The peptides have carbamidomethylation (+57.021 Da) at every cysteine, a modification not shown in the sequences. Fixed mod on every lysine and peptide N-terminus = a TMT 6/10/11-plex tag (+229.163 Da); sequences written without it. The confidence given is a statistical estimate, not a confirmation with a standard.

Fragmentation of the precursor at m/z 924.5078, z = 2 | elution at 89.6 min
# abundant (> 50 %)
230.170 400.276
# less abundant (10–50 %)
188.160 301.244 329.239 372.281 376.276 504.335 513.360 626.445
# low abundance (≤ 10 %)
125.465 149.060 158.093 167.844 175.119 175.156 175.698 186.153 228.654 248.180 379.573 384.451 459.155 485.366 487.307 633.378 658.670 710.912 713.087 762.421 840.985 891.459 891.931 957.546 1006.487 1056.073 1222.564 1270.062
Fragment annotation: y1 = 376.276, y2 = 504.335, y3 = 633.378, y4 = 762.421, y5 = 891.459, y6 = 1006.487, y8 = 1222.564, b1 = 329.239, b2 = 400.276, b3 = 513.360, b4 = 626.445, b7 = 957.546, y2-NH3 = 487.307, a1 = 301.244, a2 = 372.281, a3 = 485.366, tag ion = 230.170
Proposed peptide: VAILTDDEEEQK (99%)
Monoisotopic mass: 1846.9930 Da | Precursor error: +4.4 ppm | Bonds covered: 10 of 11 | From protein: Major facilitator superfamily domain-containing protein 6 (Mfsd6, Q8CBH5) | Location: 7-18 | Organism: Mus musculus | Measured neutral mass: 1847.001 Da

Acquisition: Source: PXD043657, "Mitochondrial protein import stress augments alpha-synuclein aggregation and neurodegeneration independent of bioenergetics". The sample was sourced from Mus musculus. The sample: material: spinal cord, Triton X-100 insoluble fraction; extract: 0.5% Triton X-100 insoluble fraction. Digest: trypsin. Data acquired on Orbitrap Fusion Lumos.